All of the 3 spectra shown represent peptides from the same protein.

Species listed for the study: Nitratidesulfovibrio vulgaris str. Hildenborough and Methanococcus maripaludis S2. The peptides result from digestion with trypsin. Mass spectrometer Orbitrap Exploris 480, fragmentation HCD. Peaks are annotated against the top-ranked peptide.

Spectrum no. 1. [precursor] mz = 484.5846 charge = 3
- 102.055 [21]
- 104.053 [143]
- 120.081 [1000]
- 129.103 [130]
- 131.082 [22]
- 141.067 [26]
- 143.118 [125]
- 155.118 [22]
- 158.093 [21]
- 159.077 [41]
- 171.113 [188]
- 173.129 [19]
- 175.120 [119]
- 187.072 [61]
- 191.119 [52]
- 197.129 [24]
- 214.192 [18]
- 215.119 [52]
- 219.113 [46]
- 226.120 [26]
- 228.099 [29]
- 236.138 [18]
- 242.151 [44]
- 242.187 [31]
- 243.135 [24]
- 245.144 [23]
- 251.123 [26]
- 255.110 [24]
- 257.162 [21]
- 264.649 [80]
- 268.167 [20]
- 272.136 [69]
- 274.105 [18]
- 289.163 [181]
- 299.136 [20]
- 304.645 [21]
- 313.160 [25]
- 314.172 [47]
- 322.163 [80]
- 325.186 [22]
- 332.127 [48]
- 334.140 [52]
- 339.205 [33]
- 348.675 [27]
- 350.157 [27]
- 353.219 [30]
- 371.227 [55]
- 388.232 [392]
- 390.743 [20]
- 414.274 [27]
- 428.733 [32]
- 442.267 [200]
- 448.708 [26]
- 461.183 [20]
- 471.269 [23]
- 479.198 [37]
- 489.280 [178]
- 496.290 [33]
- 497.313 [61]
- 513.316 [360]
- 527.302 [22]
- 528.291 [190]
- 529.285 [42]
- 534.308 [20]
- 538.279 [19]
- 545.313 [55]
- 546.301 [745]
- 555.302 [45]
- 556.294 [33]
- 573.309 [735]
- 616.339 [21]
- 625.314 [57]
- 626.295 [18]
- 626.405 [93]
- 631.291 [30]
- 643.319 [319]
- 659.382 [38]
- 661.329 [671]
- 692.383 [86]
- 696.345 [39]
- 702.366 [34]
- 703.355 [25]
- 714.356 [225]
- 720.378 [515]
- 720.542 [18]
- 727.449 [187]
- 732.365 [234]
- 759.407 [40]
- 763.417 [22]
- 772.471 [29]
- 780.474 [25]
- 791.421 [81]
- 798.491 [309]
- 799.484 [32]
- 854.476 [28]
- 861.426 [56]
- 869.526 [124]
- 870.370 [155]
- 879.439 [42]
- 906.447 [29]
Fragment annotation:
- 120.081: immonium F
- 546.301: y5
- 573.309: b5
- 661.329: y6
- 720.378: b6
- 388.232: y3
- 643.319: y6-H2O
- 732.365: y7
- 714.356: y7-H2O
- 442.267: b4
- 528.291: y5-H2O
- 289.163: y2
- 489.280: y4
- 104.053: immonium M
- 175.120: y1
- 692.383: a6
- 791.421: b7
- 322.163: y6-H2O++
- 264.649: y5-H2O++
- 272.136: y2-NH3
- 187.072: int AD
- 861.426: y8-H2O
- 371.227: b3
- 545.313: a5
- 334.140: int FAD
- 191.119: int FA-CO
- 332.127: int EAM
- 314.172: int LEA
- 219.113: int FA
- 555.302: b5-H2O
- 879.439: y8
- 159.077: int GT
- 479.198: int EAMF
- 702.366: b6-H2O
- 242.187: b2
- 353.219: b3-H2O
- 906.447: b8
- 350.157: int AMF
- 414.274: a4
- 141.067: int GT-H2O
- 703.355: b6-NH3
- 243.135: int LE
- 245.144: y4++
- 471.269: y4-H2O
- 131.082: int GT-CO
- 763.417: a7
- 102.055: immonium E
- 158.093: y1-NH3
- 214.192: a2
- 236.138: y4-H2O++
- 274.105: int DGT
Potential peptides:
- KLEAMFADGTVNR, 99%
Further peaks fit a co-eluting peptide: VAATLPQIR, 2+, precursor 484.80. Ions: b2 171.113, b3 242.151, y4 513.316, y5 626.405, y6 727.449, y7 798.491, y8 869.526

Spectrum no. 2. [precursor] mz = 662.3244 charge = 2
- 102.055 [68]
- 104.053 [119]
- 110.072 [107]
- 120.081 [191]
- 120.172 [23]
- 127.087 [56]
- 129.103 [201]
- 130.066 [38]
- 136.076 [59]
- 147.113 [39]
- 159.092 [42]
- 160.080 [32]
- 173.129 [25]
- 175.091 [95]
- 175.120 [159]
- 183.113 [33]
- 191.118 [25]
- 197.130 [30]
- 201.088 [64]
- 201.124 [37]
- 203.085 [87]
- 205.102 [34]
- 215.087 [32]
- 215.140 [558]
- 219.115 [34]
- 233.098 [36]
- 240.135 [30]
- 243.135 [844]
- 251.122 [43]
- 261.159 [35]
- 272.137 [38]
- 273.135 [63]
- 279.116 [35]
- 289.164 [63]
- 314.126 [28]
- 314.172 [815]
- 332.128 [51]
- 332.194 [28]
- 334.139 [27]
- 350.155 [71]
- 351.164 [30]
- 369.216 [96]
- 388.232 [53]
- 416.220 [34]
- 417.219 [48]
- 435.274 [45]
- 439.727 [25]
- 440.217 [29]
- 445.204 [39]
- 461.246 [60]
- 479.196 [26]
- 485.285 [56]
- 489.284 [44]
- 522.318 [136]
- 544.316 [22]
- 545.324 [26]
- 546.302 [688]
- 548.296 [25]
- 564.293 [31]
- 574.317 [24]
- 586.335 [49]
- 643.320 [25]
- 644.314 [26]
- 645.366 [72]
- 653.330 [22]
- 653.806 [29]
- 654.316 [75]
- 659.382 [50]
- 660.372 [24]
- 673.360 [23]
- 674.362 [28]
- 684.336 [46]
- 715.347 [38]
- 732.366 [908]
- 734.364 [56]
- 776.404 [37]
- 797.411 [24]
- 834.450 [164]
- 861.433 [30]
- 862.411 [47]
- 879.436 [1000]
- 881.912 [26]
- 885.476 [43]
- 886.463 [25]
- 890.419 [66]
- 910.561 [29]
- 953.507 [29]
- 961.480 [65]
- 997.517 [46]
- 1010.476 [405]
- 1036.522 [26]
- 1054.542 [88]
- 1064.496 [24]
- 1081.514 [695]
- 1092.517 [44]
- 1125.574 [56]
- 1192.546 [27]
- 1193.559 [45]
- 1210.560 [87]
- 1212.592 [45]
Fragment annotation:
- 879.436: y8
- 732.366: y7
- 243.135: b2
- 314.172: b3
- 1081.514: y10
- 546.302: y5
- 215.140: a2
- 1010.476: y9
- 120.081: immonium F
- 175.120: y1
- 104.053: immonium M
- 175.091: int AM-CO
- 203.085: int AM
- 1210.560: y11
- 350.155: int AMF
- 102.055: immonium E
- 201.088: int EA
- 289.164: y2
- 388.232: y3
- 332.128: int EAM
- 862.411: y8-NH3
- 489.284: y4
- 251.122: int MF-CO
- 272.137: y2-NH3
- 201.124: int TV
- 279.116: int MF
- 219.115: int FA
- 183.113: int TV-H2O
- 861.433: y8-H2O
- 440.217: y8++
- 653.806: precursor-NH3++
- 1192.546: y11-H2O
- 334.139: int FAD
- 479.196: int EAMF
- 643.320: y6-H2O
- 191.118: int FA-CO
- 173.129: int TV-CO
- 1064.496: y10-NH3
Potential peptides:
- LEAMFADGTVNR, 99%

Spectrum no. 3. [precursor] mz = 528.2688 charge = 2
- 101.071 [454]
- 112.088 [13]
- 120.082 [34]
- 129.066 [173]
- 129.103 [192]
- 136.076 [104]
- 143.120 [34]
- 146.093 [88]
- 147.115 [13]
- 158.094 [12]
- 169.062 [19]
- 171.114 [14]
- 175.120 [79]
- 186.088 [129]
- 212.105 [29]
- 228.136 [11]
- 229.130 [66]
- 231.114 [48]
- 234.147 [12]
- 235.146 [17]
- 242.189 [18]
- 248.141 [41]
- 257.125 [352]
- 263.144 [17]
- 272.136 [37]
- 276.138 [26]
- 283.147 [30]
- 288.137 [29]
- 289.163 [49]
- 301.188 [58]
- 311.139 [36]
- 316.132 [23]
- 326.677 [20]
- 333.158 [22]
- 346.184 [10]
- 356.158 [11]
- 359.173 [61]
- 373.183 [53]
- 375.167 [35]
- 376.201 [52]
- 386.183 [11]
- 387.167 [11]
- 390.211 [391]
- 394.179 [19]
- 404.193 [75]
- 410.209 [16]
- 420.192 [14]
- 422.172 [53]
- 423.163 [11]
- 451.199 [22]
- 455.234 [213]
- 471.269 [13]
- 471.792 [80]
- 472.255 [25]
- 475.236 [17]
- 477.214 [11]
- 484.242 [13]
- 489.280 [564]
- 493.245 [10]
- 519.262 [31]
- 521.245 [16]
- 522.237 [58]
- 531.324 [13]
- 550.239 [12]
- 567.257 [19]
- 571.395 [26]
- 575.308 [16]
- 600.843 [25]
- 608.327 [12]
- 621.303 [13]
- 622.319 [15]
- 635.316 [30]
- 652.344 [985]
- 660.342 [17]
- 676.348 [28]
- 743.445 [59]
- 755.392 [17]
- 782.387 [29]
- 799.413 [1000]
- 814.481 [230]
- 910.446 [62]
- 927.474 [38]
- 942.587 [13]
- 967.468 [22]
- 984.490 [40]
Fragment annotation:
- 799.413: y6
- 652.344: y5
- 489.280: y4
- 101.071: a2
- 390.211: y3
- 257.125: b3
- 455.234: y7-H2O++
- 129.066: b2
- 186.088: int GQ
- 136.076: immonium Y
- 175.120: y1
- 404.193: b4
- 229.130: a3
- 910.446: y7-NH3
- 373.183: y3-NH3
- 376.201: a4
- 289.163: y2
- 248.141: int QF-CO
- 984.490: y8
- 927.474: y7
- 272.136: y2-NH3
- 311.139: int FY
- 120.082: immonium F
- 519.262: precursor-H2O++
- 283.147: int FY-CO
- 635.316: y5-NH3
- 782.387: y6-NH3
- 276.138: int QF
- 472.255: y4-NH3
- 967.468: y8-NH3
- 333.158: int GQF
- 326.677: y5++
- 567.257: b5
- 410.209: int FYV
- 112.088: immonium R-NH3
- 471.269: y4-H2O
- 484.242: y8-NH3++
- 158.094: y1-NH3
- 387.167: b4-NH3
- 386.183: b4-H2O
Potential peptides:
- AGQFYVTNR, 99%

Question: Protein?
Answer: Small ribosomal subunit protein uS2 (rpsB, Q72DQ5, Nitratidesulfovibrio vulgaris).

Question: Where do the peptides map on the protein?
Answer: AGQFYVTNR (87-95), KLEAMFADGTVNR (116-128), LEAMFADGTVNR (117-128).

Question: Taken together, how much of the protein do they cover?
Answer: 22 of 254 amino acid residues (9%).